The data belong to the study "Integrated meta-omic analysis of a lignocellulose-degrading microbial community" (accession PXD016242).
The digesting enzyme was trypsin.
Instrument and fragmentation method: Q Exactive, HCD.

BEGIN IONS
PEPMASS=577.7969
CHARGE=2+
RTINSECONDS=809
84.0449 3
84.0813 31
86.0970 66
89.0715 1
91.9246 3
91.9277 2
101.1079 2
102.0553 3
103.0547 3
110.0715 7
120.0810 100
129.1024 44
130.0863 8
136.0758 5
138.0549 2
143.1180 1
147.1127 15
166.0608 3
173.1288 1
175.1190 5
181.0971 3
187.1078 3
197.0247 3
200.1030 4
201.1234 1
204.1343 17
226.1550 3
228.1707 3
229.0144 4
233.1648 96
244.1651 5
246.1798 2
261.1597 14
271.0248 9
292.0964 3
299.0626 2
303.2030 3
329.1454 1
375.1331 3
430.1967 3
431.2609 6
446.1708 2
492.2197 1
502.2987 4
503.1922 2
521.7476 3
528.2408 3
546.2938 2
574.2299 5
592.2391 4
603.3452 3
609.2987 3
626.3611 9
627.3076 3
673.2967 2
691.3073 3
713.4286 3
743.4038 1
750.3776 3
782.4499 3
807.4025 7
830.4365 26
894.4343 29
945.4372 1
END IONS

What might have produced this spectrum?
FISGM[Oxidation]TAGAVKG
Match confidence: confident

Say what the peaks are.
204.1343 y2 +KG; 303.2030 y3 +V; 431.2609 y5 +GA; 502.2987 y6 +A; 603.3452 y7 +T; 750.3776 y8 +M[Oxidation]; 807.4025 y9 +G; 894.4343 y10 +S; 261.1597 b2 +FI; 187.1078 y2-17; 743.4038 y9-64; 830.4365 y10-64; 233.1648 a2; 173.1288 internal IS-28; 200.1030 internal AGA; 201.1234 internal IS; 228.1707 internal VK; 292.0964 internal SGM[Oxidation]; 84.0813 immonium K-17; 86.0970 immonium L/I; 101.1079 immonium K; 120.0810 immonium F